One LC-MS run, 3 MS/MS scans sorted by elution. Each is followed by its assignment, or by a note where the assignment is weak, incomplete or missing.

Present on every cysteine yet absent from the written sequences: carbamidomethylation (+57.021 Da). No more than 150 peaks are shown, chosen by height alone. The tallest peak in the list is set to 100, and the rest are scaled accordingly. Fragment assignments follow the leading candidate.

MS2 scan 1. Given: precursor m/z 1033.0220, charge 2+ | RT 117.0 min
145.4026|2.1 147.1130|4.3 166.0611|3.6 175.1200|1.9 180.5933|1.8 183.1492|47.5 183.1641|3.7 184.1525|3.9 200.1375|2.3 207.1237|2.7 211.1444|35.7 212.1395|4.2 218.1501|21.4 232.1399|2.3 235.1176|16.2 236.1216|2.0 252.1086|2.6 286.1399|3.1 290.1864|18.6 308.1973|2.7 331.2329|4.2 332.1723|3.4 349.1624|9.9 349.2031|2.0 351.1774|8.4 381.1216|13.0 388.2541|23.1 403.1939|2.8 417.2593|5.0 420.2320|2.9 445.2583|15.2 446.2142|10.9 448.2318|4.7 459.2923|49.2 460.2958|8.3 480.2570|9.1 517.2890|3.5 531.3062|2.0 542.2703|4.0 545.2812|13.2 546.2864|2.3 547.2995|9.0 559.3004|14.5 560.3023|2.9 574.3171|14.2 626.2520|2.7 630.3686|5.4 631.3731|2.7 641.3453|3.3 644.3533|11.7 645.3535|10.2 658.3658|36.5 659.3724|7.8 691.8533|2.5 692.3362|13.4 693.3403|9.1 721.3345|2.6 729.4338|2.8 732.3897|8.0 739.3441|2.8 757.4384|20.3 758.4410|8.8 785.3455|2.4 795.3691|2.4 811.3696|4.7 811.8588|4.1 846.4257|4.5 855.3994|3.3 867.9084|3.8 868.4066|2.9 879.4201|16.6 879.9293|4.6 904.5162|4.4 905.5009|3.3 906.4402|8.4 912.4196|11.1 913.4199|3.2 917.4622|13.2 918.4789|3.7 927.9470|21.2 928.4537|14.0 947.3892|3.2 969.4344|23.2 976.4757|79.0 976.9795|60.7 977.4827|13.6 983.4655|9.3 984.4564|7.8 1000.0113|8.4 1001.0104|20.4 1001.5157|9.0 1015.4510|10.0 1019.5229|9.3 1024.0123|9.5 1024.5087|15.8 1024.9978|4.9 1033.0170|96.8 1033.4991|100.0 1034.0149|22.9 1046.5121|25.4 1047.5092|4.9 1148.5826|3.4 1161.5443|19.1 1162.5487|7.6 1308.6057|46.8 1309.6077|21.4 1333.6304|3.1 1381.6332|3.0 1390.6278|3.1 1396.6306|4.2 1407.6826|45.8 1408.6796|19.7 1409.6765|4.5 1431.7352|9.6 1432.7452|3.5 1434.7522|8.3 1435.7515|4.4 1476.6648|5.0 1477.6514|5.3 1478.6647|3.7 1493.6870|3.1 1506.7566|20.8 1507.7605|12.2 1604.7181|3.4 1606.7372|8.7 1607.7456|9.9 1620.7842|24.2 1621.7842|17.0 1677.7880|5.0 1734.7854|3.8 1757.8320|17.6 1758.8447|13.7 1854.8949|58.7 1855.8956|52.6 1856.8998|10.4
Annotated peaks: -
Best hit: no reliable match

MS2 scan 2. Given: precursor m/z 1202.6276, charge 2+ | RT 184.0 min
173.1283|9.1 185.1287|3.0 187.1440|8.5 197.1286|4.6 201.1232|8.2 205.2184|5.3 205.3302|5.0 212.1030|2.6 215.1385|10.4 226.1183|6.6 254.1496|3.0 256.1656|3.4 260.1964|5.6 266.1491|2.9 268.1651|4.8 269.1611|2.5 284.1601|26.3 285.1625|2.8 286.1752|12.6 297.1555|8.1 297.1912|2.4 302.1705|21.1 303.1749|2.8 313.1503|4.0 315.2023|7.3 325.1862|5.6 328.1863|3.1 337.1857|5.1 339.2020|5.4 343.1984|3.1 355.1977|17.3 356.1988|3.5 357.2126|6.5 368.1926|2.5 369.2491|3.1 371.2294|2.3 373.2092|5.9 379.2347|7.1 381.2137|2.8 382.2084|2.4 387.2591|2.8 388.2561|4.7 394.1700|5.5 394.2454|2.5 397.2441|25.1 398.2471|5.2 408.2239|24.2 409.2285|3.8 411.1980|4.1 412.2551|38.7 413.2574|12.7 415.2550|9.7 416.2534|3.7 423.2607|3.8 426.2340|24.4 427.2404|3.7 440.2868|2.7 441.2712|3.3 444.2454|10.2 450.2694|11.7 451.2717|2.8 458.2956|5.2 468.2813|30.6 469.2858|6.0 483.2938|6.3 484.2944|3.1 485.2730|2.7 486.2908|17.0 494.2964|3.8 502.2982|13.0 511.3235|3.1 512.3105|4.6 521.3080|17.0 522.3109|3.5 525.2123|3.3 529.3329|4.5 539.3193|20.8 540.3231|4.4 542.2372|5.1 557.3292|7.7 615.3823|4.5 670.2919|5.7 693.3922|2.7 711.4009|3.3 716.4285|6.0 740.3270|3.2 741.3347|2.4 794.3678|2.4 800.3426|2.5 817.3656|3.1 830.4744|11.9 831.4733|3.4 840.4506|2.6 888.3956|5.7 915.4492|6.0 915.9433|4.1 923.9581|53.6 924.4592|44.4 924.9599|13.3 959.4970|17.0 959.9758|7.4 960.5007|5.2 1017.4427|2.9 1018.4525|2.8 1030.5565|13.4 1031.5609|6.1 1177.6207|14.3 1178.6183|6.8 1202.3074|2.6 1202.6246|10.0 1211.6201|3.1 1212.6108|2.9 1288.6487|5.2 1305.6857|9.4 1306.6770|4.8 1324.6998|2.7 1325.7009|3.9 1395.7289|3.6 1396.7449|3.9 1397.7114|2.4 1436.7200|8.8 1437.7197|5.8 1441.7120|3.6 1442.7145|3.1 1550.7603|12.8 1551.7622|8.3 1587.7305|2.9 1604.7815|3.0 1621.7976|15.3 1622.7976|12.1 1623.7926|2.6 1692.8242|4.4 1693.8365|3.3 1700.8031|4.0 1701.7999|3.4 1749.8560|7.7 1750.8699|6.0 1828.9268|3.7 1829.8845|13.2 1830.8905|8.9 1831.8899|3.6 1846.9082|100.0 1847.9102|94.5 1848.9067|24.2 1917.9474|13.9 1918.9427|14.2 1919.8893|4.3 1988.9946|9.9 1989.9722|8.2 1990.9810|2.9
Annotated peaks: 260.1964 y2 | 959.4970 y18^2 | 201.1232 b2 | 302.1705 b3 | 415.2550 b4 | 486.2908 b5 | 557.3292 b6 | 711.4009 b8 | 1828.9268 y17-H2O | 284.1601 b3-H2O | 397.2441 b4-H2O | 468.2813 b5-H2O | 539.3193 b6-H2O | 693.3922 b8-H2O | 173.1283 a2 | 387.2591 a4 | 458.2956 a5 | 529.3329 a6 | 226.1183 int. APG | 256.1656 int. IAA | 268.1651 int. TIA-H2O | 286.1752 int. TIA | 297.1555 int. AAPG | 357.2126 int. TIAA | 411.1980 int. PGAAN | 542.2372 int. PGAANM | 285.1625 b3-H2O isotope | 303.1749 b3 isotope | 398.2471 b4-H2O isotope | 469.2858 b5-H2O isotope | 540.3231 b6-H2O isotope
Best hit: SITIAAPGAANMQFAENTLNKIK isolated at M+1
Probability correct: 25%
Alternatives: SITIAAPGAAN[Deamidated]MQFAENTLNKIK (15%); SITIAAPGAANMQ[Deamidated]FAENTLNKIK (10%); SITIAAPGAANMQFAEN[Deamidated]TLNKIK (10%)
Either deamidation, or the instrument picked a heavier isotope.

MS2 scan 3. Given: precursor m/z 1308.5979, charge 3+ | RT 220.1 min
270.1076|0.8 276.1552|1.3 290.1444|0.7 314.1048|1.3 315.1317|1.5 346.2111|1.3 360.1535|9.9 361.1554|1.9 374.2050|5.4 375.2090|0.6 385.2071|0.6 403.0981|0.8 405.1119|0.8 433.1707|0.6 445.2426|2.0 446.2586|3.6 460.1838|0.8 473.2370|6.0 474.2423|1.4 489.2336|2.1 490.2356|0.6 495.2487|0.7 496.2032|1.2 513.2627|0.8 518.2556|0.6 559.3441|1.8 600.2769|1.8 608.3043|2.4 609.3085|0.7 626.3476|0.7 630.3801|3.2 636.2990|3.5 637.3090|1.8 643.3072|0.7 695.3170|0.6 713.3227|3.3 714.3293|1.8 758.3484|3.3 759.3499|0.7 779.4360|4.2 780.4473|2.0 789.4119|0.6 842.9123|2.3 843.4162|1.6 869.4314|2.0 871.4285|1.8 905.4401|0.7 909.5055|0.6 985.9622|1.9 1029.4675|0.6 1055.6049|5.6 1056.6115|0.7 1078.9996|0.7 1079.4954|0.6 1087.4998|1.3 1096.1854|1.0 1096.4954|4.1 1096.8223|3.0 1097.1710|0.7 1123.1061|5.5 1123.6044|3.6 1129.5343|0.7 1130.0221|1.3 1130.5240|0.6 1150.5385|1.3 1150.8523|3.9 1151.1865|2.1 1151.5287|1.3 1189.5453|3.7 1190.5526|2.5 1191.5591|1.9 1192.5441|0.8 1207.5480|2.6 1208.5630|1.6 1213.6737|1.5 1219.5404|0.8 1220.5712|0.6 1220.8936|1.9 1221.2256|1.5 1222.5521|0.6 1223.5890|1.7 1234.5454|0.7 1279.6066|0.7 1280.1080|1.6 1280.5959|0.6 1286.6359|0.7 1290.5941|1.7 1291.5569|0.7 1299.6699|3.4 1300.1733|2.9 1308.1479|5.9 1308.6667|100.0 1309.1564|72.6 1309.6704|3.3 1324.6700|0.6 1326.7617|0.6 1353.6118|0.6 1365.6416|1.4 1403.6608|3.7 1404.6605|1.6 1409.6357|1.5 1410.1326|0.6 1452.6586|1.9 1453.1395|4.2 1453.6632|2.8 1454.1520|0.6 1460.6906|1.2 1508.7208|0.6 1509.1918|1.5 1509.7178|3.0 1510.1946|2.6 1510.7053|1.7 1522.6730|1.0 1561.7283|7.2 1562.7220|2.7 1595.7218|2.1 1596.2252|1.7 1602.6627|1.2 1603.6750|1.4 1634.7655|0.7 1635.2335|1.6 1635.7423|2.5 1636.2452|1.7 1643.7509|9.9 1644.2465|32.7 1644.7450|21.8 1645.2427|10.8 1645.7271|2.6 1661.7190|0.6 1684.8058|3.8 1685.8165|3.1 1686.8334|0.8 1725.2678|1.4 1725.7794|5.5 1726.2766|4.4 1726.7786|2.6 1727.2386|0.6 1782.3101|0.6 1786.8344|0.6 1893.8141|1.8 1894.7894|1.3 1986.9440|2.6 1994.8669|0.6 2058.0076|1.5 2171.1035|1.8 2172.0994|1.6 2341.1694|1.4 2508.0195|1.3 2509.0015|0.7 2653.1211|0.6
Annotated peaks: 779.4360 y6 | 1365.6416 y12 | 1684.8058 y14 | 842.9123 y14^2 | 985.9622 y17^2 | 1078.9996 y18^2 | 1129.5343 y19^2 | 1222.5521 y20^2 | 1409.6357 y23^2 | 1453.1395 y24^2 | 1595.7218 y27^2 | 1644.2465 y28^2 | 1725.7794 y29^2 | 1782.3101 y30^2 | 1220.8936 y31^3 | 360.1535 b3 | 473.2370 b4 | 636.2990 b5 | 1635.2335 y28-H2O^2 | 1087.4998 b10-H2O | 445.2426 a4 | 608.3043 a5 | 270.1076 int. PGD | 374.2050 int. PIY | 433.1707 int. YPGD | 474.2423 int. YRPG | 643.3072 int. PIYPGD | 361.1554 b3 isotope | 375.2090 int. PIY isotope | 609.3085 a5 isotope | 843.4162 y14^2 isotope | 1079.4954 y18^2 isotope | 1221.2256 y31^3 isotope | 1410.1326 y23^2 isotope | 1596.2252 y27^2 isotope | 1635.7423 y28-H2O^2 isotope | 1636.2452 y28-H2O^2 2nd isotope | 1644.7450 y28^2 isotope | 1645.2427 y28^2 2nd isotope | 1685.8165 y14 isotope | 1686.8334 y14 2nd isotope | 1726.2766 y29^2 isotope | 1726.7786 y29^2 2nd isotope
Best hit: DFPIYPGDISMQN[Deamidated]WTWGNDYRPGTSEDNLIYTR isolated at M+1
Probability correct: 60%
Alternatives: DFPIYPGDISMQ[Deamidated]NWTWGNDYRPGTSEDNLIYTR isolated at M+1 (20%)

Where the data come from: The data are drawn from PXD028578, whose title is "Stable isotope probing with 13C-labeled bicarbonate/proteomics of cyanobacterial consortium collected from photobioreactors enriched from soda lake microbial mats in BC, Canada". The sample originates from Phormidium sp. OSCR. Stable isotope probing with 13C-bicarbonate combined with metaproteomics was used to follow carbon transfer from the cyanobacterium Candidatus Phormidium alkaliphilum to heterotrophic members of an alkaliphilic soda-lake consortium. Cultures from a stirred photobioreactor received 2% 13C bicarbonate under a 16:8 h light:dark cycle. Samples were taken initially and at the end of each day and night over two days. Sample conditions: material: cell pellet; treatment: 13C-bicarbonate (2% 13C); setting: stirred photobioreactor, 16:8 h light:dark. The proteins had been digested by trypsin. Fragmentation by HCD; spectra measured on Q Exactive.